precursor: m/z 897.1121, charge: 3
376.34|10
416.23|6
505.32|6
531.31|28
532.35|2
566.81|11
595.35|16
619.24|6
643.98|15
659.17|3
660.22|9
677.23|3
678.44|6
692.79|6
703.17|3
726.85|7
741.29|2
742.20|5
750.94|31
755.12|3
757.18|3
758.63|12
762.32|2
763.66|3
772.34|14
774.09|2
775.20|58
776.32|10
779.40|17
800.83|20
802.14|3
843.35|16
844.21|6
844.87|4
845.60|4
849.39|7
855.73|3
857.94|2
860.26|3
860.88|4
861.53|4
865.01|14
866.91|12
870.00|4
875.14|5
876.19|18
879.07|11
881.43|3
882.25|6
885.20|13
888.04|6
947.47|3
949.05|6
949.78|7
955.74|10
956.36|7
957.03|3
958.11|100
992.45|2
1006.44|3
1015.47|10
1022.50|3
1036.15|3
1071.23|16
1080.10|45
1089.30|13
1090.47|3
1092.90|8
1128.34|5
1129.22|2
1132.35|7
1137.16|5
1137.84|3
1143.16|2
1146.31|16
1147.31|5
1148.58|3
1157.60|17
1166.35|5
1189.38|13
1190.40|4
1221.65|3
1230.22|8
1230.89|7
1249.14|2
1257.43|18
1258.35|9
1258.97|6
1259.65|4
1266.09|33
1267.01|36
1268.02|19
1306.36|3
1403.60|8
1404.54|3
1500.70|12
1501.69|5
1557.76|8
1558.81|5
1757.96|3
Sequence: (+229.16)-GEDEDK(+229.16)GPPC(+57.02)GPVNC(+57.02)NEK(+229.16) (0.99)
Molecular formula: C103[13C]12H184N27[15N]3O39S2 | Share of listed intensity explained: 60% | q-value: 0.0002 | Protein match: Proteasome activator complex subunit 1 (PSME1, Q06323) | Residues: 92-109 | Organism: Homo sapiens | Observed mass: 2688.314 Da | Order not shown by the fragments: G1-E2, V13-N14
Ion assignments:
y1 376.34
y2 505.32
y3 619.24
y6 992.45
y7 1089.30
y8 1146.31
y9 1306.36
y10 1403.60
y11 1500.70
y11(2+) 750.94
y12 1557.76
y13(2+) 958.11
y14(2+) 1015.47
y15(2+) 1080.10
y16(3+) 758.63
b2 416.23
b3 531.31
b4 660.22
b5 775.20
b6 1132.35
b6(2+) 566.81
b7 1189.38
b7(2+) 595.35
b8(2+) 643.98
b10(2+) 772.34
b11(2+) 800.83
b12(2+) 849.39
b14(2+) 955.74
b16(2+) 1092.90
b17(2+) 1157.60
y5-17 876.19
b5-18 757.18
y12(2+) or y4 779.40
b3 M+1 532.35
b5 M+1 776.32
y7 M+1 1090.47
y8 M+1 1147.31
b7 M+1 1190.40
y10 M+1 1404.54
y11 M+1 1501.69
y12 M+1 1558.81

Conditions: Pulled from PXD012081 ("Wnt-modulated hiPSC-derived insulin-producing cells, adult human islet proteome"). The sample is from Homo sapiens. Digestion protease: trypsin. Acquisition: CID on Orbitrap Fusion. Fragment m/z values are accurate only to about 0.5.